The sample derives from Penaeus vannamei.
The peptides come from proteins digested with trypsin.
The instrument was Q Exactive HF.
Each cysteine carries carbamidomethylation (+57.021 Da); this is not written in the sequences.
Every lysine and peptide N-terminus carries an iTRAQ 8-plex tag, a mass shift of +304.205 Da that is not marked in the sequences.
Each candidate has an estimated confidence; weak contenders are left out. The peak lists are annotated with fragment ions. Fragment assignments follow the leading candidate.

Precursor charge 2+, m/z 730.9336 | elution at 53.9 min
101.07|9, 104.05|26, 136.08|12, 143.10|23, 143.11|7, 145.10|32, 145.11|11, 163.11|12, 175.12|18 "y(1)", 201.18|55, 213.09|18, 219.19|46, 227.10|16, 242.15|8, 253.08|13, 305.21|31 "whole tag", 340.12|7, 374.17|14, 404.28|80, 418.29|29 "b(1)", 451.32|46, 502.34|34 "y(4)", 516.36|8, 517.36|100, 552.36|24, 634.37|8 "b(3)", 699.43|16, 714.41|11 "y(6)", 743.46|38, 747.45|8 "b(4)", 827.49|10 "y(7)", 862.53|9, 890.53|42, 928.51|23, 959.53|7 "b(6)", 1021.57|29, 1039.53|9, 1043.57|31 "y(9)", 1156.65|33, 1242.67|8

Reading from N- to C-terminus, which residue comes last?
R (arginine).

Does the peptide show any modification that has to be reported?
None.

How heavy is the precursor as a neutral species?
In daltons, 1459.853, from (m/z − 1.00728) × 2.

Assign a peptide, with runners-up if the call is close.
ISELPDLLTR (99%)